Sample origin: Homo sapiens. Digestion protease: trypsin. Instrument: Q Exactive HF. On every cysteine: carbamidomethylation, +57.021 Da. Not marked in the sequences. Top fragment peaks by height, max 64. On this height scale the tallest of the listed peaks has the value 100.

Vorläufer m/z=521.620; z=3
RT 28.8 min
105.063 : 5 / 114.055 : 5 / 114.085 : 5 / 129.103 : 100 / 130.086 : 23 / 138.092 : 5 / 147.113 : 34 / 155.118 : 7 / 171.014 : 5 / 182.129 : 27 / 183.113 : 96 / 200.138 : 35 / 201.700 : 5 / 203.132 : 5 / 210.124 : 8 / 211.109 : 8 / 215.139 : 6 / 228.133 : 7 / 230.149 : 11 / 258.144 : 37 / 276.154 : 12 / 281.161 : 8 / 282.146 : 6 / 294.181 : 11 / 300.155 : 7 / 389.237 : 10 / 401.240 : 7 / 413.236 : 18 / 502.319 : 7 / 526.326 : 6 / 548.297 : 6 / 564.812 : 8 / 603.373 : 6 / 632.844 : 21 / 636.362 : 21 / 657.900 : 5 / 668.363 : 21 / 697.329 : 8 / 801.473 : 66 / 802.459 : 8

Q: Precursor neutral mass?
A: First m/z − 1.00728, then × 3: 1561.838 Da.

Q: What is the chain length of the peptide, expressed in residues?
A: The peptide has 14 residues.

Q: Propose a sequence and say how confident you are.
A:
- QVASM(ox)TKPTTIIEK | firm, 99%

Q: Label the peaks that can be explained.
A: y1-H2O (129.103); y1-NH3 (130.086); y1 (147.113); a2 (200.138); b2-H2O (210.124); b2-NH3 (211.109); internal-TI (215.139); b2 (228.133); internal-TK (230.149); y2-H2O (258.144); y2 (276.154); b3-H2O (281.161); b3-NH3 (282.146); internal-PTT (300.155); y3 (389.237); y7²⁺ (401.240); internal-PTTI (413.236); y4 (502.319); internal-PTTII (526.326); y5 (603.373); y11²⁺ (632.844); y12-CH4SO²⁺ (636.362); y12²⁺ (668.363); y7 (801.473)

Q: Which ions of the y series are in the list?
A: y1, y2, y3, y4, y5, y7, y11 and y12.

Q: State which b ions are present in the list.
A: b2.